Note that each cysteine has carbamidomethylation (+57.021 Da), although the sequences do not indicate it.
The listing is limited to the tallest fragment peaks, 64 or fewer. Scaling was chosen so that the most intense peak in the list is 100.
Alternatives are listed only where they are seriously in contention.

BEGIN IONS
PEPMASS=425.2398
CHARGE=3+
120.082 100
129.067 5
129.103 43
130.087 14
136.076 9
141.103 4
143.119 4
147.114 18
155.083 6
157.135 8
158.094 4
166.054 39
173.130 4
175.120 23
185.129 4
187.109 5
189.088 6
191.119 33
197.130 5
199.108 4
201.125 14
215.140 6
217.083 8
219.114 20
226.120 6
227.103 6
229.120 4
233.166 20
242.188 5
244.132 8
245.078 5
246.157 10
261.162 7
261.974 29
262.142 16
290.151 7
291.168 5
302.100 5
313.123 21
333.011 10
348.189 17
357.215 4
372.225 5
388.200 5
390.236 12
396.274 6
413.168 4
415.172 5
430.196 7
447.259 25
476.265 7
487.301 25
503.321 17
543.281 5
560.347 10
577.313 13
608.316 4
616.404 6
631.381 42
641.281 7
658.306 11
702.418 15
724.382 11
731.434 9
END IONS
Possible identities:
- KDEGIDLLKDK (0.99)
Calculated mass: 1272.6925 Da
Share of listed intensity explained: 25%
Backbone bonds with an ion: 8 of 10
Neutral mass: 1272.698 Da
Residues whose order the peaks leave open: K1-D2, E3-G4
What each peak is:
129.103 → y1-H2O
147.114 → y1
503.321 → y4
262.142 → y2
130.087 → y1-NH3
390.236 → y3
658.306 → b6
731.434 → y6
244.132 → b2
430.196 → b4
641.281 → b6-NH3
227.103 → b2-NH3
226.120 → b2-H2O
616.404 → y5
187.109 → y3-NH3(2+)
543.281 → b5
372.225 → y3-H2O
357.215 → y6-H2O(2+)
413.168 → b4-NH3

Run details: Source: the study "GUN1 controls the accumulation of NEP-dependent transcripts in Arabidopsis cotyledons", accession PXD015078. Source species: Arabidopsis thaliana. Sample conditions: strain: Col-0; genotype: wild type; material: seedlings (cotyledons); treatment: none (no lincomycin); time: 6 days after sowing; extract: soluble protein fraction. Digest: trypsin. The experiment used Q Exactive as its mass spectrometer.